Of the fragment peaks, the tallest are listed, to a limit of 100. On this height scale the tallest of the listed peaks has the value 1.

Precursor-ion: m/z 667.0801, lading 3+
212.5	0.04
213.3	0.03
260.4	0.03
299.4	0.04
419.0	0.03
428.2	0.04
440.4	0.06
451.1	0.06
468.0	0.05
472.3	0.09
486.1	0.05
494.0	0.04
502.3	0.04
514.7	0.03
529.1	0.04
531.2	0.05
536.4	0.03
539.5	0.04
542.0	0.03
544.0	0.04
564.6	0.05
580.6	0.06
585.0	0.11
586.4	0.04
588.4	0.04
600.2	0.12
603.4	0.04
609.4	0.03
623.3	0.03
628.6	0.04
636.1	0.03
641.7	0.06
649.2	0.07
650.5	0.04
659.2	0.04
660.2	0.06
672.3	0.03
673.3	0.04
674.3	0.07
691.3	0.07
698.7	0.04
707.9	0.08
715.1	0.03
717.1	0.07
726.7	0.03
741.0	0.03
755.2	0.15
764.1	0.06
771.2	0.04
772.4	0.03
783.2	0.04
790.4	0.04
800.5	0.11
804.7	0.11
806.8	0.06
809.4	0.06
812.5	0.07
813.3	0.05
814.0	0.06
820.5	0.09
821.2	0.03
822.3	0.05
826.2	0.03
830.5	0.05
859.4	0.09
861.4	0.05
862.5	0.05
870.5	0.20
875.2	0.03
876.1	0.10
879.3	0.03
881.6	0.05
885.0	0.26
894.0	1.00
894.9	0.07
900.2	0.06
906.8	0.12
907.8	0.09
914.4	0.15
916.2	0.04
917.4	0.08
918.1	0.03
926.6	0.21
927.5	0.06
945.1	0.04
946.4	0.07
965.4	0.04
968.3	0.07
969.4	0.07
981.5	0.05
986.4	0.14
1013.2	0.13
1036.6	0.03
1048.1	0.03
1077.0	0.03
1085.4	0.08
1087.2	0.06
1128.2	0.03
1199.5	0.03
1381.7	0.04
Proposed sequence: VLLSKPYIVDAQSIIVLK, probability 99%
Chemical formula: C95H163N21O25; Calculated mass: 1998.2129 Da; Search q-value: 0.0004; Source protein: Amino acid ABC transporter substrate-binding protein (PAAT family) (C8U37_101158, A0A2T5IR90); Location: 115-132; Residues the ladder does not order: V1-L2, L3-I8, D10-A11, Q12-S13, I15-V16
Fragment annotation:
| m/z | ion |
|---|---|
| 472.3 | y4 |
| 585.0 | y5 |
| 600.2 | b11²⁺ or y11²⁺ |
| 755.2 | b14-H2O²⁺ |
| 800.5 | y7 |
| 870.5 | b16²⁺ |
| 885.0 | y16-H2O²⁺ |
| 894.0 | y16²⁺ |
| 914.4 | b8 |
| 926.6 | b17²⁺ |
| 986.4 | y9 |
| 1085.4 | y10 |
| 1199.5 | b11 |

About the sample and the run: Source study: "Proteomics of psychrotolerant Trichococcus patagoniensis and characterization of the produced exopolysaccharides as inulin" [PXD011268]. The sample was prepared from Trichococcus patagoniensis. The sample: strain: DSM 18806T; material: cells; treatment: growth at 30 °C; extract: French press lysate, in-gel tryptic digest; fraction: gel slice c. Proteolytic enzyme: trypsin. MS instrument: LTQ Orbitrap | fragmentation: CID. MS2 resolution: low (0.5 m/z tolerance).